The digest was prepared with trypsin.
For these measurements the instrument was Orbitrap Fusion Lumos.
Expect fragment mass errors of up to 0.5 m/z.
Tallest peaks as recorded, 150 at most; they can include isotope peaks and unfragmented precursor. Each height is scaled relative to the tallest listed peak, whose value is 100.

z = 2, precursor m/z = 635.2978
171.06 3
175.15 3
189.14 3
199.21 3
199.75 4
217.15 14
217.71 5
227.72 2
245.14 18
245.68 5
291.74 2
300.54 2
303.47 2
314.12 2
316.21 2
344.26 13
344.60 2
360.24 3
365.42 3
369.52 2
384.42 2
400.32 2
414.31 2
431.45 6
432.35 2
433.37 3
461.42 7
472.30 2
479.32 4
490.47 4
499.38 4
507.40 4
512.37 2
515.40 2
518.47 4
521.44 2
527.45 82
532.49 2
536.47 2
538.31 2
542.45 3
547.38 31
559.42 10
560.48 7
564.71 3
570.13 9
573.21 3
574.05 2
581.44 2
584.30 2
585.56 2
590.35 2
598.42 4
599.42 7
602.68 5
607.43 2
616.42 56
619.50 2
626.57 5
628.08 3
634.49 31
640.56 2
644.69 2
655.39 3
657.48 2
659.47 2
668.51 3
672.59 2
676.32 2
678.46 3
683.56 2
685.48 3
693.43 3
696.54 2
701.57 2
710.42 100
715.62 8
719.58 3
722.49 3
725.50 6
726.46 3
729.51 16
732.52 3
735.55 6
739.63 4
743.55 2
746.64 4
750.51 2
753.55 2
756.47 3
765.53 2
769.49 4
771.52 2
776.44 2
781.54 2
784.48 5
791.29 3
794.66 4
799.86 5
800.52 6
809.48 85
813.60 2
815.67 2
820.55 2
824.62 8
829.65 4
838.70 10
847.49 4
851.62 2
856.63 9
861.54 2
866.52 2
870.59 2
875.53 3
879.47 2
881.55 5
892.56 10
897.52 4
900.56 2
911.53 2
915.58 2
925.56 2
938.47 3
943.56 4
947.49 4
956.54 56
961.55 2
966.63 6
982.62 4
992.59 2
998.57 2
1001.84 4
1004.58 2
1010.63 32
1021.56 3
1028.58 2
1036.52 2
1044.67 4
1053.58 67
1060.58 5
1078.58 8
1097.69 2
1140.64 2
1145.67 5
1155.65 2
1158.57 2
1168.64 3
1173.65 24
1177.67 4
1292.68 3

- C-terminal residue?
  Arginine, symbol R.

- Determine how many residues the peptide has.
  Number of residues: 10.

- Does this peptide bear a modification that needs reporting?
  None to report.

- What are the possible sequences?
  {"TDPFVYGWER": "confident, 99%"}

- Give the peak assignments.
  710.42: y5, 809.48: y6, 527.45: y8^2+, 1053.58: y8, 956.54: y7, 547.38: y4, 217.15: b2, 490.47: y3, 693.43: y5-17, 433.37: a4, 199.21: b2-18, 189.14: a2, 175.15: y1, 1168.64: y9, 314.12: b3, 1036.52: y8-17

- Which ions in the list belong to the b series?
  b2 and b3.